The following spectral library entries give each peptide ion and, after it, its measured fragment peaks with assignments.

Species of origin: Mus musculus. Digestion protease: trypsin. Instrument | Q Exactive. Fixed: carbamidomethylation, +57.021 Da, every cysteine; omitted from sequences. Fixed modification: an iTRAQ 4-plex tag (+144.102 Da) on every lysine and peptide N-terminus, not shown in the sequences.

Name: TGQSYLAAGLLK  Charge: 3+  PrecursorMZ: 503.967
102.055 [13]
110.071 [13]
120.081 [36]
136.076 [50] "Y immonium"
145.108 [34] "intact tag"
145.114 [4]
147.113 [4]
149.045 [11]
158.092 [8]
159.092 [6]
162.134 [4]
163.118 [10]
175.119 [28]
180.063 [4]
183.112 [4]
184.097 [18]
199.180 [4]
207.113 [4]
207.138 [4]
228.052 [6]
228.182 [5]
229.118 [4]
230.197 [6]
241.082 [4]
243.133 [4]
244.177 [7]
246.156 [10] "b1"
246.193 [4]
247.129 [24]
258.193 [14]
272.170 [4]
274.152 [11]
281.051 [8]
282.051 [9]
285.073 [13]
291.214 [100] "y1"
299.061 [5]
300.061 [8]
303.177 [5] "b2"
310.176 [5]
322.187 [6]
343.282 [22]
345.977 [4]
348.237 [9]
356.110 [5]
357.263 [8]
361.184 [4]
362.546 [4]
371.278 [11]
372.235 [5]
374.251 [6]
388.266 [4]
389.271 [9]
390.283 [15]
391.177 [24]
392.262 [18]
402.246 [4]
404.299 [33] "y2"
410.192 [12]
416.037 [8]
428.299 [29]
431.238 [7] "b3"
438.283 [12]
444.257 [5]
454.314 [24]
471.304 [5]
472.325 [13]
475.301 [8]
476.269 [5]
482.273 [4]
486.304 [4]
499.336 [46]
500.258 [12] "b4-18"
501.315 [5]
517.384 [4] "y3"
518.268 [16] "b4"
524.296 [5]
525.296 [7]
529.310 [9]
531.290 [5]
539.299 [6]
567.400 [7]
574.404 [17] "y4"
585.410 [5]
586.308 [9]
588.311 [7]
595.284 [6]
598.405 [12]
607.340 [4]
645.442 [10] "y5"
653.338 [6] "a5"
663.322 [11] "b5-18"
681.333 [22] "b5"
686.384 [6]
714.454 [9]
716.479 [7] "y6"
794.416 [14] "b6"
862.491 [10]
863.481 [5]
865.456 [14] "b7"
Assignment confidence: 0.99

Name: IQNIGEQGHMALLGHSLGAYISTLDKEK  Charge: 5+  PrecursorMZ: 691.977
101.071 [9] "Q immonium"
102.055 [7] "E immonium"
110.071 [100] "H immonium"
120.081 [20]
129.066 [7] "internal GA"
136.076 [57] "Y immonium"
145.109 [26] "intact tag"
155.082 [10]
159.092 [10]
163.118 [7]
167.093 [15] "internal GH-28"
173.129 [9] "internal SL-28"
175.119 [10]
183.149 [18]
187.071 [9] "internal GE"
195.088 [14] "internal GH"
201.124 [9] "internal SL"
211.144 [24]
213.087 [9]
226.119 [15]
228.182 [8]
230.198 [8] "a1"
242.150 [9] "internal LGA"
249.160 [8]
258.145 [8] "internal SLG"
258.193 [14] "b1"
283.140 [8]
286.662 [8]
291.215 [88] "y1"
292.129 [12] "internal GAY"
315.215 [7]
346.731 [27] "y3^2"
350.691 [9]
366.177 [10]
384.187 [9]
386.210 [10]
386.252 [8] "b2"
388.267 [18]
394.172 [9]
402.246 [9] "y2-18"
404.299 [50]
412.182 [40]
420.257 [13] "y2"
420.721 [20]
444.258 [15]
472.289 [12]
497.272 [13]
500.292 [23] "b3"
501.278 [23]
511.310 [8] "y6^2"
517.383 [8]
525.267 [25]
547.298 [25]
548.353 [9]
554.827 [23] "y7^2"
561.295 [44] "b9^2"
572.316 [40]
572.643 [8]
577.331 [9]
578.333 [19]
589.342 [10]
599.389 [10]
604.982 [11]
610.985 [7] "b16^3"
611.372 [16] "y8^2"
613.379 [19] "b4"
626.815 [26] "b10^2"
631.427 [19]
638.352 [10]
662.334 [54] "b11^2"
670.404 [11] "b5"
696.354 [7]
700.376 [43]
718.876 [21] "b12^2"
746.456 [10]
756.931 [15] "y11^2"
771.410 [24]
799.445 [13] "b6"
803.929 [14] "b14^2"
807.484 [16] "y4"
813.482 [12]
840.435 [31]
847.505 [11]
857.497 [8]
858.446 [32]
884.522 [7]
895.374 [15]
920.569 [9] "y5"
927.501 [7] "b7"
944.521 [10]
961.545 [20]
984.525 [17] "b8"
1002.420 [9]
1021.615 [11] "y6"
1058.440 [8]
1068.582 [15]
1074.632 [10]
1108.646 [36] "y7"
1167.656 [7]
1221.735 [8] "y8"
Assignment confidence: 0.99